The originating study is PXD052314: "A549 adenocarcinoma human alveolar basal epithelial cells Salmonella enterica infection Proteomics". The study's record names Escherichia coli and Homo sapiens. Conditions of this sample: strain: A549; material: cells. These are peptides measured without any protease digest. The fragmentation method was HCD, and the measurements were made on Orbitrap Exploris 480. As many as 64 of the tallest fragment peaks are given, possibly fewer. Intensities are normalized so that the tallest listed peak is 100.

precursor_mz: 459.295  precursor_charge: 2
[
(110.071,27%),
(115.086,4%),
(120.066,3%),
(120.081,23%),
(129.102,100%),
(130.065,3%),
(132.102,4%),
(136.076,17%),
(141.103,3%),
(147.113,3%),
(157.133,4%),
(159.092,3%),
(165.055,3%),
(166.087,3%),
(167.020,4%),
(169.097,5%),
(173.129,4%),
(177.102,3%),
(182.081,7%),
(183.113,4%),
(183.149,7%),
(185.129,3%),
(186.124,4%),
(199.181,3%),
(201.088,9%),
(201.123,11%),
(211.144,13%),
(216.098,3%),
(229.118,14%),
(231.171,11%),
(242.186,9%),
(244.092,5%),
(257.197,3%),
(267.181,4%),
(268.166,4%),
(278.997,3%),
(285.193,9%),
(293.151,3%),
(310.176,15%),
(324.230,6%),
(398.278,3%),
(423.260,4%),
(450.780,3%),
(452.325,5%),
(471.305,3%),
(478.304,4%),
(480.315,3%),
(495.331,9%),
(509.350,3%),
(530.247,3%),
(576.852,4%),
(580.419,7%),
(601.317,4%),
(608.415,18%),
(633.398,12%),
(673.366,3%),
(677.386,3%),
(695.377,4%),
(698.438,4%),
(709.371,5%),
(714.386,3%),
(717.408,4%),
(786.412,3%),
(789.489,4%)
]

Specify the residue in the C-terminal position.
Y = tyrosine.

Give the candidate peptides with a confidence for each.
KGVPLIKY (near certain, 99%)

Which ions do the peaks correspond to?
182.081: y1 | 310.176: y2 | 423.260: y3 | 633.398: y5 | 789.489: y7 | 186.124: b2 | 285.193: b3 | 495.331: b5 | 608.415: b6 | 293.151: y2-NH3 | 169.097: b2-NH3 | 267.181: b3-H2O | 268.166: b3-NH3 | 183.113: b4-NH3++ | 478.304: b5-NH3 | 257.197: a3 | 580.419: a6 | 450.780: p-NH3++ | 324.230: int. PLI | 452.325: int. PLIK | 136.076: Y immonium

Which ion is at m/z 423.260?
The peak at m/z 423.260 is y3: the last 3 residues (IKY), charge 1+.

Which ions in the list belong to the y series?
y1, y2, y3, y5 and y7.

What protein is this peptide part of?
Sulfotransferase 1A1 (SULT1A1, P50225, Homo sapiens), residues 16 to 23 (shared; other genes: 2).

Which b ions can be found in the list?
b2, b3, b5 and b6.